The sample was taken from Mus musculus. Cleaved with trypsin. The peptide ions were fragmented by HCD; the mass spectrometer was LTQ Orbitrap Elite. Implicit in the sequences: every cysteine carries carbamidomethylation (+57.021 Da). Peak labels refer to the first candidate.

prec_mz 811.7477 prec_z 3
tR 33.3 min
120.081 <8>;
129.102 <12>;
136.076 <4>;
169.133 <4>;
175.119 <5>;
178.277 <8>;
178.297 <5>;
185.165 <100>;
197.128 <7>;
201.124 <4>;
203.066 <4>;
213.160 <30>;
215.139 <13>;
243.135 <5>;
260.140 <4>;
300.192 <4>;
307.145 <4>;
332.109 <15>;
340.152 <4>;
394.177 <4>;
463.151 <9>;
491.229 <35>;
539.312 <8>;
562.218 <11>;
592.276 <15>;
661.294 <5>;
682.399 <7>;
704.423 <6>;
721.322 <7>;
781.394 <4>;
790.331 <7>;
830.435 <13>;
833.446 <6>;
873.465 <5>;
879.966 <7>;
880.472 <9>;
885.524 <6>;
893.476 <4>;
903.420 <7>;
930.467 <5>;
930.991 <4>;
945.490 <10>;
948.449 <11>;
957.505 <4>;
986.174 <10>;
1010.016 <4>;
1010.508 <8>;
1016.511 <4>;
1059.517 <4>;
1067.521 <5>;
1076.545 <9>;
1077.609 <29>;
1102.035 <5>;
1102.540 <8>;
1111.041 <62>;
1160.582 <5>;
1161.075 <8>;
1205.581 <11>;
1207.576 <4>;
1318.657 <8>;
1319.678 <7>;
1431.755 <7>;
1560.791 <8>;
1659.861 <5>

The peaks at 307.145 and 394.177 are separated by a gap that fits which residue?
Gap: 87.032 | Match: serine (S) | Residue mass: 87.032

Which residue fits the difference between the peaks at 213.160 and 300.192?
That is a gap of 87.032, so it matches serine (S) (residue mass 87.032).

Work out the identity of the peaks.
y2+ +CK (307.15); y3+ +S (394.18); y4+ +P (491.23); y5+ +T (592.28); y6+ +E (721.32); y8+ +NL (948.45); y9+ +K (1076.55); y10+ +E (1205.58); y11+ +I (1318.66); y12+ +L (1431.76); y13+ +E (1560.79); y14+ +V (1659.86); y14++ (830.44); y15++ +V (879.97); y16++ +M (945.49); y17++ +E (1010.02); y18++ +D (1067.52); y19++ +S (1111.04); y20++ +V (1160.58); b2+ +LV (213.16); b3+ +S (300.19); y1-H2O+ (129.10); y9-NH3+ (1059.52); y19-H2O++ (1102.04); y19-NH3++ (1102.54); a2+ (185.17); int SD (203.07); int EL-CO (215.14); int EL (243.14); int SDE (332.11); int SDEM (463.15); y15++ M+1 (880.47); y20++ M+1 (1161.08)

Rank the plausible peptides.
LVSDEMVVELIEKNLETPSCK - confident